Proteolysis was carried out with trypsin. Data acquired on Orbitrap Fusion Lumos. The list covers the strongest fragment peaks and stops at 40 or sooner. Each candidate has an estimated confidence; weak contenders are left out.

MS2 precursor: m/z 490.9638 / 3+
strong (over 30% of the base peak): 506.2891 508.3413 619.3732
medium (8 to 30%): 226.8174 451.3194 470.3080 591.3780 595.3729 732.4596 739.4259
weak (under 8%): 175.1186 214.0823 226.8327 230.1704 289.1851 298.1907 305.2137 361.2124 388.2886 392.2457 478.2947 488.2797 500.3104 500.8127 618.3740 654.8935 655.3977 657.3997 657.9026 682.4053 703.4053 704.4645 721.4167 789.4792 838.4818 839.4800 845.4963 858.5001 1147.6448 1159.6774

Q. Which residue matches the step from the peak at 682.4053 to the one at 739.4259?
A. Gap 57.0206: glycine (G), residue mass 57.0215.

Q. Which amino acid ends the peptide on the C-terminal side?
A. K, that is, lysine.

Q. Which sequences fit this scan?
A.
  [+304.2071]-SNLLGSSGK[+304.2071] (firm)

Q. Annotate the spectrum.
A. 289.19 y3-H2O 2+, 298.19 y3 2+, 305.21 tag ion, 361.21 y5-H2O 2+, 392.25 b1, 451.32 y1, 478.29 a2, 488.28 b2-H2O, 506.29 b2, 508.34 y2, 591.38 a3, 595.37 y3, 619.37 b3, 682.41 y4, 704.46 a4, 721.42 y5-H2O, 732.46 b4, 739.43 y5, 789.48 b5, 858.50 b6-H2O

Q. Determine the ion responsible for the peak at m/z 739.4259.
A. Ion: y5. m/z: 739.4259. Corresponds to the last 5 residues (GSSGK), charge 1+.